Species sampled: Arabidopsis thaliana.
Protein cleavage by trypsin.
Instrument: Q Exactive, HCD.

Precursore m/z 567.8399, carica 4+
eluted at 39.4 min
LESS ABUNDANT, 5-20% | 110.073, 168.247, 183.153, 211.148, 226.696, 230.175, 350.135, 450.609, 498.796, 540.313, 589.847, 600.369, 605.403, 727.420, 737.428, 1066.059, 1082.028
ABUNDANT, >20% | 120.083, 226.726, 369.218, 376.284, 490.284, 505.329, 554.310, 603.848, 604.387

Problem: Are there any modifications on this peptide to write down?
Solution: Yes (a TMT 6/10/11-plex tag on the N-terminus and a TMT 6/10/11-plex tag on K15).

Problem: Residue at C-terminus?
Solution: Lysine, i.e. K.

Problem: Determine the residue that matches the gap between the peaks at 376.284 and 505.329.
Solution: It works out to 129.045, which fits glutamate (E) (residue mass 129.043).

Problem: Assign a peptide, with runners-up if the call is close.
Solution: (+229.16)-ELQHIEQVFTPLVEK(+229.16)
Confidence: firm, 99%
Other candidates: none

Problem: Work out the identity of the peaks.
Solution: 110.073 -> immonium H, 120.083 -> immonium F, 183.153 -> internal-PL-28, 211.148 -> internal-PL, 230.175 -> intact tag, 369.218 -> b4^2+, 376.284 -> y1, 490.284 -> b6^2+, 505.329 -> y2, 554.310 -> b7^2+, 600.369 -> b3, 603.848 -> b8^2+, 737.428 -> b4